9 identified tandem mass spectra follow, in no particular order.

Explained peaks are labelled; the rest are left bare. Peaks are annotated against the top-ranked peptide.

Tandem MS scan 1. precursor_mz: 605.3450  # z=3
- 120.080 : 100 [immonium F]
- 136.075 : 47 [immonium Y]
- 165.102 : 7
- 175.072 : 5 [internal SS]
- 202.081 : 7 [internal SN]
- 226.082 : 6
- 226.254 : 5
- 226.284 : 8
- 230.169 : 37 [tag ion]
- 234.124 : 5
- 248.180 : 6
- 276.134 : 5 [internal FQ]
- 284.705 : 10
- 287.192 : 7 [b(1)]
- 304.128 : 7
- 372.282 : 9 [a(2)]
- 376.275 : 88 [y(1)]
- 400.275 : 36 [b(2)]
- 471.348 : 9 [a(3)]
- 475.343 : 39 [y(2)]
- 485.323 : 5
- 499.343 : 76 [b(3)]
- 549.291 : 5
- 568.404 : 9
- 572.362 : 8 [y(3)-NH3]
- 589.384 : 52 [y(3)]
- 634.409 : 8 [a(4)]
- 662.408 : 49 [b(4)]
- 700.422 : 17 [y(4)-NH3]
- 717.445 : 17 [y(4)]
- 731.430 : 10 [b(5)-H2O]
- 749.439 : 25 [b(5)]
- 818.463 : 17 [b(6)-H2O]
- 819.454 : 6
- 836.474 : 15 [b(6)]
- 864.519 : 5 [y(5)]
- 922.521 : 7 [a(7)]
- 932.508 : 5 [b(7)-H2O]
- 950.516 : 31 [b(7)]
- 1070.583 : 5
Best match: (+229.16)-GLVYSSNFQNVK(+229.16) (very strong)
Monoisotopic mass: 1813.0140 Da | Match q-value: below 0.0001

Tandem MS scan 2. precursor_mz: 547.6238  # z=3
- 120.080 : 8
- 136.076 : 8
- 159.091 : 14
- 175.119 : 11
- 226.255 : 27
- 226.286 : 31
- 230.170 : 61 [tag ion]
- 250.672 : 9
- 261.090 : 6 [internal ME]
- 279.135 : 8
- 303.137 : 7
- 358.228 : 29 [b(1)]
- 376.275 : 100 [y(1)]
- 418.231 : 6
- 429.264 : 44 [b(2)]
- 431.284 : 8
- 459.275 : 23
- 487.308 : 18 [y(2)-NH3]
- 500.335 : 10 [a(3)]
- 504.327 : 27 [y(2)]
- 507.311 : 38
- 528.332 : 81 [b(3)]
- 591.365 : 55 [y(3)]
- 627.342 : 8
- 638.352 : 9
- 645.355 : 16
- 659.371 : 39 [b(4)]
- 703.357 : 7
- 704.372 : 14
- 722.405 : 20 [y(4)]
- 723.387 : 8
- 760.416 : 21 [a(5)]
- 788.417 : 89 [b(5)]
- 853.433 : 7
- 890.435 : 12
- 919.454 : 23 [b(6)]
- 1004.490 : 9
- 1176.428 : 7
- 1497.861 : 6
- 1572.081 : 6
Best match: (+229.16)-QAVMEMMSQK(+229.16) (very strong)
Monoisotopic mass: 1639.8502 Da | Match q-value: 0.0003

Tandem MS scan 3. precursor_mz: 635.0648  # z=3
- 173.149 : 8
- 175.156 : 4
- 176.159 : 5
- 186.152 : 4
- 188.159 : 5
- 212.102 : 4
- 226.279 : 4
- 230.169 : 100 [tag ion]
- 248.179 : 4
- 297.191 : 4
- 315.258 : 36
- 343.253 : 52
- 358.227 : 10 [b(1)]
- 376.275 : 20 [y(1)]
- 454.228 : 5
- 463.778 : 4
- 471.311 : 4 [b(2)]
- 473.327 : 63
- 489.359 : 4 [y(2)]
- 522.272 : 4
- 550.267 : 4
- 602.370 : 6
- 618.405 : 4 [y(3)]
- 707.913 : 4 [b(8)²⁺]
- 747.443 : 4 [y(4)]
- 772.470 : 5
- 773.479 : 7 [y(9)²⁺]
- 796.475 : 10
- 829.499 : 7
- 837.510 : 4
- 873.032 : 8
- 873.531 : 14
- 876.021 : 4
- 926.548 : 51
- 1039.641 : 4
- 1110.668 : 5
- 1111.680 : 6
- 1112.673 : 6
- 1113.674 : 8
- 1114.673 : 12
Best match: (+229.16)-QIQSLK(+229.16)EEIK(+229.16) (strong)
Monoisotopic mass: 1902.1758 Da | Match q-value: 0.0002

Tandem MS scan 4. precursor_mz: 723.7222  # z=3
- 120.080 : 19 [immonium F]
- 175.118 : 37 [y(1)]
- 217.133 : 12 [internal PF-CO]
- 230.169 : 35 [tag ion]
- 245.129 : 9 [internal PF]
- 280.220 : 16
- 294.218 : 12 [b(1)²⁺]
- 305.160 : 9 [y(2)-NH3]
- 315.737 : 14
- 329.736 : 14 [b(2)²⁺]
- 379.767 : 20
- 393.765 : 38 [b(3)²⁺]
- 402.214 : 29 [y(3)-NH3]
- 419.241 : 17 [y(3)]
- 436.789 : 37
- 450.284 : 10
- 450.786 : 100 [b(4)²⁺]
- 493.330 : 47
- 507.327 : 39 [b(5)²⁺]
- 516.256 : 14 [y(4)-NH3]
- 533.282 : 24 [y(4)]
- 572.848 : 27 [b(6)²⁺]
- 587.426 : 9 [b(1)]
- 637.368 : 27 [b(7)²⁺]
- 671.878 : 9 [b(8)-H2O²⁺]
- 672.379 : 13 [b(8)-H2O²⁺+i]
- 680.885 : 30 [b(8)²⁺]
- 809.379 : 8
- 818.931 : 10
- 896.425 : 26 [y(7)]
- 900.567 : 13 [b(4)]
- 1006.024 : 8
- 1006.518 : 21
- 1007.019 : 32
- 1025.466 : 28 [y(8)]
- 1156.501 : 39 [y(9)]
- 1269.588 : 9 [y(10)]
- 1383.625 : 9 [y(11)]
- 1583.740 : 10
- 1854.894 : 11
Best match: (+229.16)-K(+229.16)AQNIMESFENPFR (very strong)
Monoisotopic mass: 2168.1454 Da | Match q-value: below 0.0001

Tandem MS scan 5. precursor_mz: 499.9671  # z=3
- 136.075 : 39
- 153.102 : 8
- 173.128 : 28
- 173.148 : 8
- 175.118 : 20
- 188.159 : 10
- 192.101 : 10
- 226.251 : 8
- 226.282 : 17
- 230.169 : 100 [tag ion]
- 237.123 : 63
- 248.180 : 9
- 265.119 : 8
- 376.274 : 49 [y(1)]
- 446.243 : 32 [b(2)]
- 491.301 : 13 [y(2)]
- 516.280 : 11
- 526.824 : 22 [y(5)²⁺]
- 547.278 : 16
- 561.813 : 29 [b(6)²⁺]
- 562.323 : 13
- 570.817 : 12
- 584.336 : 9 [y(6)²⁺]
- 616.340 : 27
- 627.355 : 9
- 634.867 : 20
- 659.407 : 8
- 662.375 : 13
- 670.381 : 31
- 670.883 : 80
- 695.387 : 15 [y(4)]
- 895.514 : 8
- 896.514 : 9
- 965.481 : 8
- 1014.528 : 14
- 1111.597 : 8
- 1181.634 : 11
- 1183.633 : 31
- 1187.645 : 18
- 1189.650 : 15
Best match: (+229.16)-TDK(+229.16)GFDK(+229.16) (very strong)
Monoisotopic mass: 1496.8807 Da | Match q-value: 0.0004

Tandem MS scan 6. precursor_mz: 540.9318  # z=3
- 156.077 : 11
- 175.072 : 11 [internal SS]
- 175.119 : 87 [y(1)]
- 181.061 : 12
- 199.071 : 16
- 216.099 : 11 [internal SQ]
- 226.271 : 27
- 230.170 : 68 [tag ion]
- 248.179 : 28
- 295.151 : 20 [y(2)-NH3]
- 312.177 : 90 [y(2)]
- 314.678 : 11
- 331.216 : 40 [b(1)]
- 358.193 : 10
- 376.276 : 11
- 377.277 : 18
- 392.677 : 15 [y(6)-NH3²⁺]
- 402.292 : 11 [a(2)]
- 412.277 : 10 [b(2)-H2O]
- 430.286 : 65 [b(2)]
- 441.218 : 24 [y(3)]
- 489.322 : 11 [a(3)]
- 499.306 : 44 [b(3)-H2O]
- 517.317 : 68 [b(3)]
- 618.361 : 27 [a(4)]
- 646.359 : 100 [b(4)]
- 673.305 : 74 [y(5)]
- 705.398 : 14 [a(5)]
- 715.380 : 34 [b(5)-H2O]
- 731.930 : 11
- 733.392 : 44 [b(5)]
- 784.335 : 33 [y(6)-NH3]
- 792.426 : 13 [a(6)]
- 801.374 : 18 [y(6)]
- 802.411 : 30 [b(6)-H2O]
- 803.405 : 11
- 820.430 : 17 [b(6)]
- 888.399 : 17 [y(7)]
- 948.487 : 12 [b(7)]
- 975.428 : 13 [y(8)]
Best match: (+229.16)-TVSESSQMTEHR (very strong)
Monoisotopic mass: 1619.7776 Da | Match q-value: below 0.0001

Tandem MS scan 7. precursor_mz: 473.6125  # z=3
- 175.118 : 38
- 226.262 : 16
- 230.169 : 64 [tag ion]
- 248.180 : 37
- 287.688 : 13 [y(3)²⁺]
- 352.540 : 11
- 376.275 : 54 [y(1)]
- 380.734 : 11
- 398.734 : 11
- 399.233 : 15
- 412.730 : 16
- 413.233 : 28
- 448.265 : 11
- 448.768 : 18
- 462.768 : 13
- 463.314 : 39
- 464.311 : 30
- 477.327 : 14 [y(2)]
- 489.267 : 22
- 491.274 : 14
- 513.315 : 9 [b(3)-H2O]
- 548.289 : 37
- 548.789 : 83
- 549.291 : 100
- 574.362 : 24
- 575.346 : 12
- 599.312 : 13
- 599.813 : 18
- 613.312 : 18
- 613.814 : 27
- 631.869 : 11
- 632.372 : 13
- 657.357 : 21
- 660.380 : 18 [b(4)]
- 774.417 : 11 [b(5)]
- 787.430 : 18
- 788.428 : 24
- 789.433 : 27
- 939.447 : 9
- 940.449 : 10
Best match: (+229.16)-ITSENAPTK(+229.16) (strong)
Monoisotopic mass: 1417.8182 Da | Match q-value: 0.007

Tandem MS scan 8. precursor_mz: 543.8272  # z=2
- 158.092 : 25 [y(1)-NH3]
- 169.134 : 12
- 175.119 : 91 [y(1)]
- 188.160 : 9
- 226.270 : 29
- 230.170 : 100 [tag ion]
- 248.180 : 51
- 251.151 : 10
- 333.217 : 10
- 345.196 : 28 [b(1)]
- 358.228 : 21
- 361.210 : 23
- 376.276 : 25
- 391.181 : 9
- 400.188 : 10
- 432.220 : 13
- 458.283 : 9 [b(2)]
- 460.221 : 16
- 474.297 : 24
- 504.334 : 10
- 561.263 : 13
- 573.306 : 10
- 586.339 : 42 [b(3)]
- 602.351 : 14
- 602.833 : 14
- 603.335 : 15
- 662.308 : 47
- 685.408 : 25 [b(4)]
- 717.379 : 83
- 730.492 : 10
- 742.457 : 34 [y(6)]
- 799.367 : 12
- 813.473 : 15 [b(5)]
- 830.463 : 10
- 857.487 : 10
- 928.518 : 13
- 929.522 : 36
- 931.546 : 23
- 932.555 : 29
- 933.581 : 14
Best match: (+229.16)-DLQVQVR (very strong)
Monoisotopic mass: 1085.6396 Da | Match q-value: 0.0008

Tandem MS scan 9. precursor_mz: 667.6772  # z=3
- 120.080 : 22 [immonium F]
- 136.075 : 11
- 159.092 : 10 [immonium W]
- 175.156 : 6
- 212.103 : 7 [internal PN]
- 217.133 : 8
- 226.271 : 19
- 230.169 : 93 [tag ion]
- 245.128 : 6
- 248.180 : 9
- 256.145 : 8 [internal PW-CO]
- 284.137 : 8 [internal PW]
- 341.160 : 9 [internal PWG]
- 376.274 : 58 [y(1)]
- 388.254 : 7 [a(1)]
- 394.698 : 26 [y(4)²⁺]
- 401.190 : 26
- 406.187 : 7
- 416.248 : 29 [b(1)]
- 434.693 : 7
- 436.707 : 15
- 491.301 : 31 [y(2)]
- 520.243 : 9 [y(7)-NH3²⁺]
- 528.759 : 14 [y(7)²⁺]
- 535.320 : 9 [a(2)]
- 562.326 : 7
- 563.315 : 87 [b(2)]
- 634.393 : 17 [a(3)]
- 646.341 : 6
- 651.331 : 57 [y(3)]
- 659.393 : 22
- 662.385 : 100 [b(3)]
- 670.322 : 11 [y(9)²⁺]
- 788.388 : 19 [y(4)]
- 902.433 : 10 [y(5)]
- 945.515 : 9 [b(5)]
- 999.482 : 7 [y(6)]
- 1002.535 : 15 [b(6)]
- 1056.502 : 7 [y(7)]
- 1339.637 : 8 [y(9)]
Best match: (+229.16)-WFVPWGPNHC(+57.02)DK(+229.16) (very strong)
Monoisotopic mass: 2000.0133 Da | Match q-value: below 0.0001

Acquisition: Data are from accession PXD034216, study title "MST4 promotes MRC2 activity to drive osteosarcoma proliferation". Species: Homo sapiens. Experimental condition: strain: SaOS-2; material: osteosarcoma cells; tmt mix: MST4 overexpression and empty vector control, three replicates each. Cleavage enzyme: trypsin. Run on Orbitrap Fusion, fragmented with HCD.